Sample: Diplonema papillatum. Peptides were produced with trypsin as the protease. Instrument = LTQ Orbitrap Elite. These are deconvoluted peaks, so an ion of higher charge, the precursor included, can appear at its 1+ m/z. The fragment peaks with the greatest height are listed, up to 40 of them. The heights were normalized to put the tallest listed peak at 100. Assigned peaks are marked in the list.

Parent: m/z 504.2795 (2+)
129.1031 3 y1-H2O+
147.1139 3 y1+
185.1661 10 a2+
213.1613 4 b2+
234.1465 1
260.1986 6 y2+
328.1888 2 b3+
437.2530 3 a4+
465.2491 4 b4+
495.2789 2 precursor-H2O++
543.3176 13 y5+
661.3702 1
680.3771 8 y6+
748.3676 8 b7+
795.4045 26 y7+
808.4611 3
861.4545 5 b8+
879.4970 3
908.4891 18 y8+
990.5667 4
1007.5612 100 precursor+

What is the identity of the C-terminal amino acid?
The residue is lysine (K).

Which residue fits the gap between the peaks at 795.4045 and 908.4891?
The two peaks differ by 113.0846; this matches leucine or isoleucine (L/I), residue mass 113.0841.

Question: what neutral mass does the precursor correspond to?
It comes to 1006.544 Da, via (m/z − 1.00728) × 2.

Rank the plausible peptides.
VLDHPGELK (99%)

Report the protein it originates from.
Elongation factor 1 alpha-like protein (C1K9U9), residues 356 to 364.

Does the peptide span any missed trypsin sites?
Zero missed sites.

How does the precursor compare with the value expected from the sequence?
-0.3 ppm, based on a calculated m/z of 504.2796.